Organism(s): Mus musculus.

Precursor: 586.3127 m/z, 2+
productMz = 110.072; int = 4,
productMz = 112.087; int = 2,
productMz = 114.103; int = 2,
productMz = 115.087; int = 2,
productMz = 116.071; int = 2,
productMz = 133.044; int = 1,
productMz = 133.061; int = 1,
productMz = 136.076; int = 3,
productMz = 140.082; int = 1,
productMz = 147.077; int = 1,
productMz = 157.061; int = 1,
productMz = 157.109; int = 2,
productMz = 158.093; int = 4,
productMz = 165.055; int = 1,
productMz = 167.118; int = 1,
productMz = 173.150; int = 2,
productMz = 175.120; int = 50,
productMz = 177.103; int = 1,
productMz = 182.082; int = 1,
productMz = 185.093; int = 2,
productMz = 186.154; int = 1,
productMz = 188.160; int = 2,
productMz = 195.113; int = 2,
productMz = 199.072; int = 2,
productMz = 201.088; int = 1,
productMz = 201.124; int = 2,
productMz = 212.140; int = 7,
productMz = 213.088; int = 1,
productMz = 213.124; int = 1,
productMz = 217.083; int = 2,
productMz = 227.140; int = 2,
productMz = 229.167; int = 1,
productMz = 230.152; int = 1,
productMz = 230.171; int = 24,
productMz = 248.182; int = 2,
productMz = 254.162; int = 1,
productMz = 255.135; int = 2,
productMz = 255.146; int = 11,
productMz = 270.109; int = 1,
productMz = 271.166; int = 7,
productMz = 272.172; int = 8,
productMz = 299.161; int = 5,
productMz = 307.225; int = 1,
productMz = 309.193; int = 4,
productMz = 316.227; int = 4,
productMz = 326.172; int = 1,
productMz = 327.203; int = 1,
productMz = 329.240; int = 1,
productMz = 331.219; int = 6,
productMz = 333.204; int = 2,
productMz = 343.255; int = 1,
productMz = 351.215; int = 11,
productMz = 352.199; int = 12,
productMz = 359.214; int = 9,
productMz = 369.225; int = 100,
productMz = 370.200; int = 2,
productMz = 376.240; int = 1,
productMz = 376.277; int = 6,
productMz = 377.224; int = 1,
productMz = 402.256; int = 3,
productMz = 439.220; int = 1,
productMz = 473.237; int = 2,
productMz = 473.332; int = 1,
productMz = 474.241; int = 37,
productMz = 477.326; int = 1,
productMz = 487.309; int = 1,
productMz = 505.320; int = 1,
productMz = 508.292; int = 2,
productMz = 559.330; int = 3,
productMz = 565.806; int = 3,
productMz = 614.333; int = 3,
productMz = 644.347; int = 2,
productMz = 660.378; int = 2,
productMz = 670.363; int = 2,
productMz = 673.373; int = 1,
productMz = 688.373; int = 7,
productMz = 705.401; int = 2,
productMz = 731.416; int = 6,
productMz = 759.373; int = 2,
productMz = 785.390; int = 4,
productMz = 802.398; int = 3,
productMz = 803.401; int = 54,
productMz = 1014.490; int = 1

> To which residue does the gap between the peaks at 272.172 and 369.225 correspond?
For a gap of 97.053, the match is proline (P), with residue mass 97.053.

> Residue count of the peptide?
Its length is 8 residues.

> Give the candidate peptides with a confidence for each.
1. [+229.1629]-EN[+0.9840]ITDPPR (prob. 0.99)

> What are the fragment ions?
imm. R-NH3 at 112.087 | y_1-H2O at 157.109 | y_1-NH3 at 158.093 | PP-CO internal at 167.118 | y_1 at 175.120 | DP-CO internal at 185.093 | PP internal at 195.113 | TD-H2O internal at 199.072 | DP internal at 213.088 | TD internal at 217.083 | cleaved tag at 230.171 | y_2-H2O at 254.162 | y_2-NH3 at 255.146 | y_2 at 272.172 | a_1 at 331.219 | y_3-H2O at 351.215 | y_3-NH3 at 352.199 | b_1 at 359.214 | y_3 at 369.225 | b_2 at 474.241 | a_3 at 559.330 | a_4 at 660.378 | b_4-H2O at 670.363 | b_4 at 688.373 | b_5-H2O at 785.390 | b_5 at 803.401

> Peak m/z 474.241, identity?
The peak at m/z 474.241 comes from b_2, that is, the first 2 residues (EN), charge 1+.

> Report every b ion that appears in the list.
b1, b2, b4 and b5.

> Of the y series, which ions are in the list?
y1, y2 and y3.